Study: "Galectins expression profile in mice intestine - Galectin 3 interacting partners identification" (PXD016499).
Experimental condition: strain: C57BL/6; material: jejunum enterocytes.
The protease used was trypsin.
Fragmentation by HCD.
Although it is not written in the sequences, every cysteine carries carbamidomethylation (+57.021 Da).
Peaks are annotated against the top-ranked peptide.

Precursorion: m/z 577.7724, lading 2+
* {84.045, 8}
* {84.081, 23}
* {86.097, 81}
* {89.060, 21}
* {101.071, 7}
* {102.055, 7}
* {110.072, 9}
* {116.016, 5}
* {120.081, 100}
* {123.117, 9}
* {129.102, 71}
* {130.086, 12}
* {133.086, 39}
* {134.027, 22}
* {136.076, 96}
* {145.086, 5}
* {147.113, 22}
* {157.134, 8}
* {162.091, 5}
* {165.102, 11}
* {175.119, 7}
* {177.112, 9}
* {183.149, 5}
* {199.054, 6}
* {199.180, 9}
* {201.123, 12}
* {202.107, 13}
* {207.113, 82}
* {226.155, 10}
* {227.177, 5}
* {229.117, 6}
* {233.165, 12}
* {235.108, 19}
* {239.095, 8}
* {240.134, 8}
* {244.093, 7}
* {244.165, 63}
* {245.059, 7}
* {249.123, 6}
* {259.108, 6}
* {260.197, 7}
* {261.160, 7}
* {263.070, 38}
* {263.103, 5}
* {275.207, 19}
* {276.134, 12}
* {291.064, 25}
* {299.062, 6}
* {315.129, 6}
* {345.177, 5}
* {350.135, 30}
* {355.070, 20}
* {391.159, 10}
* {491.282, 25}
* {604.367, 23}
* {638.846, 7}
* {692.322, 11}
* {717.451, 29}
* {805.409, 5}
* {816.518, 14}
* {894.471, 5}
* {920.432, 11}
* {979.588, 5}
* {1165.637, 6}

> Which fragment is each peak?
147.113 is y1, 244.165 is y2, 692.322 is y6, 805.409 is y7, 920.432 is y8, 235.108 is b2, 350.135 is b3, 129.102 is y1-18, 130.086 is y1-17, 226.155 is y2-18, 207.113 is a2, 84.081 is K-17 immonium, 86.097 is L/I immonium, 120.081 is F immonium

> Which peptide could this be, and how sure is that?
1. SFDIDAFDPK - high

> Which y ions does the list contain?
y1, y2, y6, y7 and y8.